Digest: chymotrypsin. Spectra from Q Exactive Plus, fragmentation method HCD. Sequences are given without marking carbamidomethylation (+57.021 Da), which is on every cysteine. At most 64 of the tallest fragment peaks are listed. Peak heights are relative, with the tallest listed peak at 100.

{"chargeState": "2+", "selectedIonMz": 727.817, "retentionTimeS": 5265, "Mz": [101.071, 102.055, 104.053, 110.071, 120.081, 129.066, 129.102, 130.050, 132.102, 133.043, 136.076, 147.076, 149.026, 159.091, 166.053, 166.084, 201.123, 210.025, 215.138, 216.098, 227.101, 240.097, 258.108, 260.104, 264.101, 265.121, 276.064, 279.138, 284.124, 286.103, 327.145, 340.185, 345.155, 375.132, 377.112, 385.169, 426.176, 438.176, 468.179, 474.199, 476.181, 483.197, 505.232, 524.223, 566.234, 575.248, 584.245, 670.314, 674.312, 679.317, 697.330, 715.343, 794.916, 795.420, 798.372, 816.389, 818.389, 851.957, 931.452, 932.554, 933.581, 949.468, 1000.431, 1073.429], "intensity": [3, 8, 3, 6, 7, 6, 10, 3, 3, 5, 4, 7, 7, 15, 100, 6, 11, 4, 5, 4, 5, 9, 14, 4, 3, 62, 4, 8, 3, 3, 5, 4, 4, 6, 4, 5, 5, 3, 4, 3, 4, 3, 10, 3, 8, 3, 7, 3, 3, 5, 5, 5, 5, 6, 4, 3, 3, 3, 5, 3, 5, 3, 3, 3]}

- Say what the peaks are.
  y1	166.053
y2	265.121
y4	524.223
b2	258.108
b6	715.343
b7	816.389
y2-CH4SO	201.123
y5-CH4SO	575.248
b2-H2O	240.097
b3-H2O	426.176
b4-H2O	483.197
b5-H2O	584.245
b6-H2O	697.330
b7-H2O	798.372
b9-H2O	1073.429
a1	102.055
internal TL	215.138
internal CV	260.104
internal DC	276.064
internal WGT-H2O	327.145
internal WGT	345.155
internal DCV	375.132
internal TDC	377.112
internal DCVV	474.199
internal TDCV	476.181
immonium Q	101.071
immonium M	104.053
immonium C(cam)	133.043
immonium W	159.091

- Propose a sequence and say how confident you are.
  - EQWGTLTDCVVM[Oxidation] (99%)

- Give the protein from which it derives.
  Heterogeneous nuclear ribonucleoprotein A1 (HNRNPA1, P09651), residues 35 to 46 (other genes whose proteins hold it: 2).